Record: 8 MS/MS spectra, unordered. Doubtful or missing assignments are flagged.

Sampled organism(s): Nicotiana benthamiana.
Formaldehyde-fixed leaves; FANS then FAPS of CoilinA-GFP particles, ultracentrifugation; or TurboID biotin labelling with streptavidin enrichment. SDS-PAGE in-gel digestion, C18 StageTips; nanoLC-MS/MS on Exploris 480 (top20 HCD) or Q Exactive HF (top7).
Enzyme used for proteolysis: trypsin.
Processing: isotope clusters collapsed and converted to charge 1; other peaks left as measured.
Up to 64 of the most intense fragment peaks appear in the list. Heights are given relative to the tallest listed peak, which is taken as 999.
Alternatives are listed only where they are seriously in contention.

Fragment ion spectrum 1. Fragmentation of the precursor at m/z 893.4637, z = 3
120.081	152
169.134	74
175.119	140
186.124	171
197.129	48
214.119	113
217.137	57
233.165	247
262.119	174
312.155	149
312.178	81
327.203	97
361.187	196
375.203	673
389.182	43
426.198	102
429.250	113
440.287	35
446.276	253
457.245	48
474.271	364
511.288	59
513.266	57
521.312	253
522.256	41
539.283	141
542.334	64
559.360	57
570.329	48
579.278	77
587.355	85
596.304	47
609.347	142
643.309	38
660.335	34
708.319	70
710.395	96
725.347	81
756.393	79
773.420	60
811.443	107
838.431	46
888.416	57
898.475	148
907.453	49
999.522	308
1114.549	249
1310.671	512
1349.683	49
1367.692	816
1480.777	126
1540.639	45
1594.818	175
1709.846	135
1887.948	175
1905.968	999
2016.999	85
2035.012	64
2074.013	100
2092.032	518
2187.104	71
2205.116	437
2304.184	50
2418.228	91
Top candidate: IFNVLGEPVDNLGPVDTSTTSPIHR
Match confidence: 99%
Runners-up: none
Fragment assignments:
1905.968  y(18)
1367.692  y(13)
375.203  b(3)
2092.032  y(20)
1310.671  y(12)
2205.116  y(21)
474.271  b(4)
999.522  y(9)
446.276  a(4)
1114.549  y(10)
233.165  a(2)
361.187  int. FNV
1594.818  y(15)
1887.948  y(18)-H2O
262.119  int. FN
186.124  int. NV-CO
120.081  Imm-F
312.155  int. PVD
898.475  y(8)
609.347  y(5)
539.283  int. PVDNL
175.119  y(1)
1709.846  y(16)
1480.777  y(14)
214.119  int. NV
811.443  y(7)
426.198  int. PVDN
2074.013  y(20)-H2O
327.203  int. NVL
710.395  y(6)
2418.228  y(23)
2016.999  y(19)-H2O
587.355  b(5)
312.178  y(2)
756.393  b(7)-NH3
169.134  int. PV-CO
2187.104  y(21)-H2O
2035.012  y(19)
773.420  b(7)
559.360  a(5)
2304.184  y(22)
1349.683  y(13)-H2O
197.129  int. PV
457.245  b(4)-NH3
570.329  b(5)-NH3
596.304  int. PVDNLG

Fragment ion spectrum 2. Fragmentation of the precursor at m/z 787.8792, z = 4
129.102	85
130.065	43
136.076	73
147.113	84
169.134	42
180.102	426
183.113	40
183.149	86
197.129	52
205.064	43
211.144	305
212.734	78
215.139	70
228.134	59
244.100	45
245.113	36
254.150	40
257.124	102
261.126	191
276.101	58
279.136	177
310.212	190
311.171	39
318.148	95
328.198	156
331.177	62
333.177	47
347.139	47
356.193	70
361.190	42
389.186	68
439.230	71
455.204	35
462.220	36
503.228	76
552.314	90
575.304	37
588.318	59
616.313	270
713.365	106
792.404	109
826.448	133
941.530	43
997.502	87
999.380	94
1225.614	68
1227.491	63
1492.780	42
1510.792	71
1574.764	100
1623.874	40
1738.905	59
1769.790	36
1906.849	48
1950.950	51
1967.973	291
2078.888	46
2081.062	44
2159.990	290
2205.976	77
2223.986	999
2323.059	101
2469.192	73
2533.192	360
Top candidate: IM[Oxidation]GAAGVPLVPGYHGDEQDIDFM[Oxidation]KLEADK
Match confidence: 99%
Runners-up: none
Fragment assignments:
2223.986  y(19)
2533.192  y(22)
211.144  int. PL
2159.990  y(19)-CH4SO
616.313  b(7)
261.126  b(2)
310.212  int. VPL
826.448  b(9)
713.365  b(8)
257.124  int. GAAG
2323.059  y(20)
318.148  b(3)
552.314  b(7)-CH4SO
997.502  y(8)
183.149  int. PL-CO
129.102  y(1)-H2O
147.113  y(1)
2205.976  y(19)-H2O
2469.192  y(22)-CH4SO
136.076  Imm-Y
389.186  b(4)
1225.614  y(10)
588.318  a(7)
228.134  int. AGV
276.101  int. M[Oxidation]GA
197.129  b(2)-CH4SO
1906.849  y(16)
333.177  y(3)
347.139  int. M[Oxidation]GAA
205.064  int. M[Oxidation]G
361.190  a(4)
254.150  b(3)-CH4SO
575.304  y(5)
462.220  y(4)
245.113  y(2)-NH3
1769.790  y(15)
455.204  int. PGYH

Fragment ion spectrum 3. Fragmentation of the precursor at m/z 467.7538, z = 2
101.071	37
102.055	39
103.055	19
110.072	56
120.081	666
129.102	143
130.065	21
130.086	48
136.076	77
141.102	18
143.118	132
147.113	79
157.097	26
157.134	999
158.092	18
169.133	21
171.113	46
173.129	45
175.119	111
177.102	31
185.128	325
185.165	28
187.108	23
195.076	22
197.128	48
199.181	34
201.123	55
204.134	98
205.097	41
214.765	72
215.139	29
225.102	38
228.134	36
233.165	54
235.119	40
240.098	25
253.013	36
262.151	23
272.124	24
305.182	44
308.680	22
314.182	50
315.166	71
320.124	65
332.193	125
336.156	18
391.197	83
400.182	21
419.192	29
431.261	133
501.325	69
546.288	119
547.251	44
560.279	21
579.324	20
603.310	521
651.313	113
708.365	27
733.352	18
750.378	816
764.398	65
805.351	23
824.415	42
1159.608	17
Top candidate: ALFGDVQGK
Match confidence: 98%
Runners-up: none
Fragment assignments:
157.134  a(2)
750.378  y(7)
120.081  Imm-F
603.310  b(6)
185.128  b(2)
129.102  y(1)-H2O
431.261  y(4)
546.288  y(5)
204.134  y(2)
147.113  y(1)
315.166  y(3)-NH3
320.124  int. FGD
314.182  y(3)-H2O
130.086  y(1)-NH3
205.097  int. FG
101.071  Imm-Q
228.134  int. VQ
177.102  int. FG-CO
419.192  int. FGDV
272.124  int. GDV
187.108  y(2)-NH3
400.182  int. GDVQ
733.352  y(7)-NH3

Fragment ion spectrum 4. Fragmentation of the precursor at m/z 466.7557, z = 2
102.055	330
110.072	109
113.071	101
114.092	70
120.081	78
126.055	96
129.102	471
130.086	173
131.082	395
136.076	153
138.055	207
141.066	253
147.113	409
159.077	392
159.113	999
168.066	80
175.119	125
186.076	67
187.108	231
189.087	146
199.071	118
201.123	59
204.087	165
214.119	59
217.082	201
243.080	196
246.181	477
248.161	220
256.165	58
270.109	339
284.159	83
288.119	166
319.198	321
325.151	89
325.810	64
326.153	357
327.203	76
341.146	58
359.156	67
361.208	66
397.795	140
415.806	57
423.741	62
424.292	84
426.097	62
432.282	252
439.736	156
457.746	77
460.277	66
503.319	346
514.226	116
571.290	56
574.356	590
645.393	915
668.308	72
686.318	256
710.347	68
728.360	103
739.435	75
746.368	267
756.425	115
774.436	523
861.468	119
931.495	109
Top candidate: ASEAAALATK
Match confidence: 99%
Runners-up: none
Fragment assignments:
645.393  y(7)
574.356  y(6)
774.436  y(8)
129.102  y(1)-H2O
147.113  y(1)
131.082  a(2)
159.077  b(2)
503.319  y(5)
270.109  b(3)-H2O
102.055  Imm-E
319.198  y(3)
141.066  b(2)-H2O
432.282  y(4)
248.161  y(2)
217.082  int. SE
130.086  y(1)-NH3
288.119  b(3)
189.087  int. SE-CO
861.468  y(9)
199.071  int. SE-H2O
756.425  y(8)-H2O
457.746  parent-H2O++
327.203  int. AAAL
359.156  b(4)
214.119  int. AAA
341.146  b(4)-H2O
256.165  int. AAL

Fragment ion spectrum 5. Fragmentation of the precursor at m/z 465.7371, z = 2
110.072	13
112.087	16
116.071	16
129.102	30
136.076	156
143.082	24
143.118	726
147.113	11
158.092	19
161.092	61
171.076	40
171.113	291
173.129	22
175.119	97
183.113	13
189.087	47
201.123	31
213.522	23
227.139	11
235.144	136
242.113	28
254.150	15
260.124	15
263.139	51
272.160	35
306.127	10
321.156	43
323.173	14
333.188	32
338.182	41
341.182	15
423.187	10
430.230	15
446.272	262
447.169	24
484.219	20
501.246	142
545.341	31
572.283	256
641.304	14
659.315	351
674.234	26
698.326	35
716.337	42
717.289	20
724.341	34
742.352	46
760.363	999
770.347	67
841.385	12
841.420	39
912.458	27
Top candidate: AVTSAYYR
Match confidence: 95%
Runners-up: none
Fragment assignments:
760.363  y(6)
143.118  a(2)
659.315  y(5)
171.113  b(2)
572.283  y(4)
136.076  Imm-Y
501.246  y(3)
175.119  y(1)
161.092  int. TS-CO
189.087  int. TS
742.352  y(6)-H2O
321.156  y(2)-NH3
338.182  y(2)
171.076  int. TS-H2O
841.420  y(7)-H2O
272.160  b(3)
201.123  int. VT
242.113  int. TSA-H2O
173.129  int. VT-CO
484.219  y(3)-NH3
158.092  y(1)-NH3
112.087  Imm-R-NH3
341.182  b(4)-H2O
254.150  b(3)-H2O
260.124  int. TSA
430.230  b(5)
641.304  y(5)-H2O
183.113  int. VT-H2O
423.187  int. TSAY

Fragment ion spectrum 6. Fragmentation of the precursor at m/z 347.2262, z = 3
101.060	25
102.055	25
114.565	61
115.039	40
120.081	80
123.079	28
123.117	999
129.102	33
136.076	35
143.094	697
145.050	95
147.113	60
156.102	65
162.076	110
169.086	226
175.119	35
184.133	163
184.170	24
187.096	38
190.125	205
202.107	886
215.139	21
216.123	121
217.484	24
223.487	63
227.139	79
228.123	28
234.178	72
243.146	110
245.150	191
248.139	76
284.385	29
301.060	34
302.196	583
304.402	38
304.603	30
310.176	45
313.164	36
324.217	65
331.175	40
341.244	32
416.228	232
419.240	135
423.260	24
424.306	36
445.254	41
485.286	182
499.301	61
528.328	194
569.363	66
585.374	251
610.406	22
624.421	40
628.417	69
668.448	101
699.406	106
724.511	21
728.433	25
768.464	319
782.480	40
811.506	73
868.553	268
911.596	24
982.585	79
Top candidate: no peptide assigned

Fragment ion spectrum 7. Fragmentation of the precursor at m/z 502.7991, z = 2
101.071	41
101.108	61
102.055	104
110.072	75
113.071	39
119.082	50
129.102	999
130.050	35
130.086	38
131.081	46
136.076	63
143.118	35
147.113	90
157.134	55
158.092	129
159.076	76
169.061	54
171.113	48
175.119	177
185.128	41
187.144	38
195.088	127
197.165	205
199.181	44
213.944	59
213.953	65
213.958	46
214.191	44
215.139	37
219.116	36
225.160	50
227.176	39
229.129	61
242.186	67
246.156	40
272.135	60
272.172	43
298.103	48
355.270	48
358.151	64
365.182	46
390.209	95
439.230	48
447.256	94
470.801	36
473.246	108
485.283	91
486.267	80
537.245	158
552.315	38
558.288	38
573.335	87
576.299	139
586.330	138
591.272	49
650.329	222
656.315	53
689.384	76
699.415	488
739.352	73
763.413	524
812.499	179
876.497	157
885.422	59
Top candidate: KILIM[Oxidation]GGTR
Match confidence: 95%
Runners-up: none
Fragment assignments:
763.413  y(7)
699.415  y(7)-CH4SO
650.329  y(6)
812.499  y(8)-CH4SO
175.119  y(1)
537.245  y(5)
876.497  y(8)
586.330  y(6)-CH4SO
158.092  y(1)-NH3
473.246  y(5)-CH4SO
390.209  y(4)
242.186  b(2)
101.108  a(1)
225.160  b(2)-NH3
355.270  b(3)
214.191  a(2)
470.801  parent-CH4SO++

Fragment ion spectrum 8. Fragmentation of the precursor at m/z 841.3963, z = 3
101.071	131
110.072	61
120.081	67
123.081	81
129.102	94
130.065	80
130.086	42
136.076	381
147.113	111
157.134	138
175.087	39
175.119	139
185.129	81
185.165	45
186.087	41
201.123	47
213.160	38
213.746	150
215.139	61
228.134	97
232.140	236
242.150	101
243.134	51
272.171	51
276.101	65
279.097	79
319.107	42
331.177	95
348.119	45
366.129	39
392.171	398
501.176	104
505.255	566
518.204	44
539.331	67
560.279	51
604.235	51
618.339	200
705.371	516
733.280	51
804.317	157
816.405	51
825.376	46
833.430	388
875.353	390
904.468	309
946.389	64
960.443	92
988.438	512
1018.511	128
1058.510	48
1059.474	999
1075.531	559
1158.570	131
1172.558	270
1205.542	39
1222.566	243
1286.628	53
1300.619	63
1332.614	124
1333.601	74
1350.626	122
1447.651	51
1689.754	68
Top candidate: YSTHDEAALAIQM[Oxidation]GNAQSILC[Carbamidomethyl]GR
Match confidence: 99%
Runners-up: none
Fragment assignments:
1059.474  b(10)
505.255  y(4)
1075.531  y(10)
705.371  y(6)
988.438  b(9)
392.171  y(3)
875.353  b(8)
833.430  y(7)
136.076  Imm-Y
904.468  y(8)
1172.558  b(11)
1222.566  y(11)
232.140  y(2)
618.339  y(5)
804.317  b(7)
175.119  y(1)
157.134  int. AL-CO
1158.570  y(11)-CH4SO
101.071  Imm-Q
1018.511  y(9)
1332.614  y(12)-H2O
1350.626  y(12)
242.150  int. IQ
960.443  a(9)
185.129  int. AL
1333.601  y(12)-NH3
1689.754  b(16)
276.101  int. QM[Oxidation]
1300.619  b(12)
110.072  Imm-H
1286.628  y(12)-CH4SO
733.280  b(6)
816.405  y(7)-NH3
604.235  b(5)
1447.651  b(13)
1058.510  y(10)-NH3
201.123  int. SI
319.107  int. M[Oxidation]GN
186.087  int. NA
1205.542  y(11)-NH3